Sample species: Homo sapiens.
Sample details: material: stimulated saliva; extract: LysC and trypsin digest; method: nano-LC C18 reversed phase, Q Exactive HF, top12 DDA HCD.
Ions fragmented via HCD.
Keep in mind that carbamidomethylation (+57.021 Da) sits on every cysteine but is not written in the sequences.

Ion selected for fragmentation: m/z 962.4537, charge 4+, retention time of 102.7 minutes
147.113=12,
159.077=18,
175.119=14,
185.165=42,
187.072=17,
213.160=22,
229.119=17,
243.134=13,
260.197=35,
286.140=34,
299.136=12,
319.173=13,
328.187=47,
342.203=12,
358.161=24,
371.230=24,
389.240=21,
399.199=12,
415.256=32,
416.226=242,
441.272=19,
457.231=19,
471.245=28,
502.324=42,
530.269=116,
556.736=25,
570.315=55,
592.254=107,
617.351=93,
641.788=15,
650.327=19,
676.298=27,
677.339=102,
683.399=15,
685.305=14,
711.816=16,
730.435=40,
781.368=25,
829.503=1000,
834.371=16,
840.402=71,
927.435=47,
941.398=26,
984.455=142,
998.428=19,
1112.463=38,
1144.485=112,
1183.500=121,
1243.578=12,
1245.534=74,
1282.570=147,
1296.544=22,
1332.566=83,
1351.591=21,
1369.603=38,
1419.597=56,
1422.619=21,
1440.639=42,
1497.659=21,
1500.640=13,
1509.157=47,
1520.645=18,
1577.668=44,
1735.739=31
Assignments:
m/z 175.119: y1
m/z 319.173: y3
m/z 416.226: y4
m/z 530.269: y5
m/z 677.339: y6
m/z 840.402: y7
m/z 927.435: y8
m/z 984.455: y9
m/z 1144.485: y10
m/z 1245.534: y11
m/z 1332.566: y12
m/z 1419.597: y13
m/z 1520.645: y14
m/z 1577.668: y15
m/z 1735.739: y17
m/z 1509.157: y29++
m/z 399.199: y4-NH3
m/z 1500.640: y29-NH3++
m/z 286.140: internal VDA
Shortlist:
1. [Carbamyl]-VGVRIYVDAVINHMCGNAVSAGTSSTCGSYFNPGSR	90%
Mods: carbamylation on the N-terminus
Calculated monoisotopic mass: 3845.7672 Da
Cleavages seen: 16 of 35
Observed mass: 3845.786 Da